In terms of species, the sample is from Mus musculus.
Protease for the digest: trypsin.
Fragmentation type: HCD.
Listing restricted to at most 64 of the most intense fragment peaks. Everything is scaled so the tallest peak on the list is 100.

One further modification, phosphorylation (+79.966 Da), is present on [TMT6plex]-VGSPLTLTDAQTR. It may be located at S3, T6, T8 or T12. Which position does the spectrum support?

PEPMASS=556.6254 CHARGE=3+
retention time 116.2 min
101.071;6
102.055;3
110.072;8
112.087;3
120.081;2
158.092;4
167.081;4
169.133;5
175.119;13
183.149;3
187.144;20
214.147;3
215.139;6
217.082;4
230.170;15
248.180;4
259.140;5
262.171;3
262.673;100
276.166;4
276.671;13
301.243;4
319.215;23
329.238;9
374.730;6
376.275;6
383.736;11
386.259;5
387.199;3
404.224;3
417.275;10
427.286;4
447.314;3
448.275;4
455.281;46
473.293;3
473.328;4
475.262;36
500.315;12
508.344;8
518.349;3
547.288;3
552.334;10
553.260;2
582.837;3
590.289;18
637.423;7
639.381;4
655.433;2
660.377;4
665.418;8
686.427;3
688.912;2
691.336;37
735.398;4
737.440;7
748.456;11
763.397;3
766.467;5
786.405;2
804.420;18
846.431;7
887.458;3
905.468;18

Ion(s) b(3) at 553.260, b(5) at 763.397 and y(8) at 905.468: match for S3, no match for T6. The signal assigned to y(6) at 691.336, y(7) at 804.420 and y(8) at 905.468 is compatible with S3 and not with T8. The site that agrees with y(4) at 475.262, y(6) at 691.336 and y(8) at 905.468 is S3 and not T12. Modified at S3: [TMT6plex]-VGS[Phospho]PLTLTDAQTR.

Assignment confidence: 99%
Labelled peaks:
m/z 175.119: y(1)
m/z 276.166: y(2)
m/z 404.224: y(3)
m/z 475.262: y(4)
m/z 590.289: y(5)
m/z 691.336: y(6)
m/z 804.420: y(7)
m/z 905.468: y(8)
m/z 329.238: b(1)
m/z 386.259: b(2)
m/z 553.260: b(3)
m/z 763.397: b(5)
m/z 158.092: y(1)-NH3
m/z 259.140: y(2)-NH3
m/z 387.199: y(3)-NH3
m/z 786.405: y(7)-H2O
m/z 887.458: y(8)-H2O
m/z 455.281: b(3)-H3PO4
m/z 552.334: b(4)-H3PO4
m/z 665.418: b(5)-H3PO4
m/z 766.467: b(6)-H3PO4
m/z 846.431: b(6)-H2O
m/z 301.243: a(1)
m/z 735.398: a(5)
m/z 187.144: int LT-CO
m/z 215.139: int LT
m/z 217.082: int TD
m/z 101.071: Q immonium
m/z 112.087: R-NH3 immonium
m/z 230.170: cleaved tag